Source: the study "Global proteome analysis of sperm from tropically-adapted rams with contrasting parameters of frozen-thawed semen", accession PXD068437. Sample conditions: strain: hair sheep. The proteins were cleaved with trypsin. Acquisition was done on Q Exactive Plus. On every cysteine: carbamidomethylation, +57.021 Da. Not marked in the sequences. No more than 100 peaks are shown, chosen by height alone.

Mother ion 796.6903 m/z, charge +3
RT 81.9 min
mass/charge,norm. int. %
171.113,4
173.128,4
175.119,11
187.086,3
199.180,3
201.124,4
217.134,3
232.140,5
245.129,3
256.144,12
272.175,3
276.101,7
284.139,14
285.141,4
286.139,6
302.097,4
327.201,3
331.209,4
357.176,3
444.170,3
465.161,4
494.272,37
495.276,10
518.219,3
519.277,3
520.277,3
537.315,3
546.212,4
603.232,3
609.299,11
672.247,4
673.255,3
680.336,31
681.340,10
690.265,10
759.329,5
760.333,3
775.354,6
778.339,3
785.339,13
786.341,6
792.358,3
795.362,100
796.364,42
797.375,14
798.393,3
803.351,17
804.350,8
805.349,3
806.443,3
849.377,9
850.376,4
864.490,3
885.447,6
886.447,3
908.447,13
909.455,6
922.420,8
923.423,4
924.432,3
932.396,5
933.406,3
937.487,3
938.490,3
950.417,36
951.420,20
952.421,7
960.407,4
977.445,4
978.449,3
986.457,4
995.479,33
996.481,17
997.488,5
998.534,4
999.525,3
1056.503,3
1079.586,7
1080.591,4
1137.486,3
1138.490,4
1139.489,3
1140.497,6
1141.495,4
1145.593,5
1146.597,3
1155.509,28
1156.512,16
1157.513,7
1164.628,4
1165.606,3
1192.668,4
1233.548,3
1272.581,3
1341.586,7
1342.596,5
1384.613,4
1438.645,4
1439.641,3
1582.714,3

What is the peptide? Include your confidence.
CTFHGSIFPWCSLDADYVGR
Match confidence: 99%

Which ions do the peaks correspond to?
173.128: SI-CO internal; 175.119: y1; 201.124: SI internal; 217.134: FP-CO internal; 232.140: y2; 245.129: FP internal; 256.144: PW-CO internal; 284.139: PW internal; 285.141: PW internal isotope; 302.097: DAD internal; 331.209: y3; 444.170: PWC internal; 465.161: DADY internal; 494.272: y4; 495.276: y4 isotope; 518.219: a4; 546.212: b4; 603.232: b5; 609.299: y5; 680.336: y6; 681.340: y6 isotope; 690.265: b6; 775.354: a7; 778.339: y7-NH3; 785.339: b7-H2O; 786.341: b7-H2O isotope; 803.351: b7; 804.350: b7 isotope; 805.349: b7 2nd isotope; 908.447: y8; 909.455: y8 isotope; 922.420: a8; 923.423: a8 isotope; 924.432: a8 2nd isotope; 950.417: b8; 951.420: b8 isotope; 952.421: b8 2nd isotope; 995.479: y9; 996.481: y9 isotope; 997.488: y9 2nd isotope; 1138.490: y10-NH3; 1139.489: y10-NH3 isotope; 1155.509: y10; 1156.512: y10 isotope; 1157.513: y10 2nd isotope; 1233.548: b10; 1341.586: y11; 1342.596: y11 isotope; 1438.645: y12; 1439.641: y12 isotope